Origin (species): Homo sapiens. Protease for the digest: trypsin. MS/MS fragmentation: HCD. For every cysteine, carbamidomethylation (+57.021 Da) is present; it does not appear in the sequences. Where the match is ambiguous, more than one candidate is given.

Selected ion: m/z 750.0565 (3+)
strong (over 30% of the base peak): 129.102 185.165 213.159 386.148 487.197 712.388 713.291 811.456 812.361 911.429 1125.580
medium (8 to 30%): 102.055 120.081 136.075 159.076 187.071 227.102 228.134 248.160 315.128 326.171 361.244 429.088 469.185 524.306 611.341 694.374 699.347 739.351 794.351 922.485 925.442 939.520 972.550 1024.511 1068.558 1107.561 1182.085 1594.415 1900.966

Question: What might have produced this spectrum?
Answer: (+43.01)-LVPNMTPEVVGEQVTSYLTK
Match confidence: 99%
Alternatives: none found

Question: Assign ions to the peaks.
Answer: 248.160 is y2 +TK, 361.244 is y3 +L, 524.306 is y4 +Y, 611.341 is y5 +S, 712.388 is y6 +T, 811.456 is y7 +V, 939.520 is y8 +Q, 1068.558 is y9 +E, 1125.580 is y10 +G, 699.347 is b6, 925.442 is b8 +PE, 1024.511 is b9 +V, 694.374 is y6-H2O, 922.485 is y8-NH3, 1107.561 is y10-H2O, 129.102 is a1, 159.076 is int. GE-CO, 187.071 is int. GE, 227.102 is int. PE, 228.134 is int. QV, 315.128 is int. GEQ, 326.171 is int. PEV, 102.055 is immonium E, 136.075 is immonium Y

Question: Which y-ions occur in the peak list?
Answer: y2, y3, y4, y5, y6, y7, y8, y9 and y10.

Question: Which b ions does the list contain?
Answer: b6, b8 and b9.

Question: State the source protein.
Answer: Cytosolic non-specific dipeptidase (CNDP2, Q96KP4), residues 344 to 363.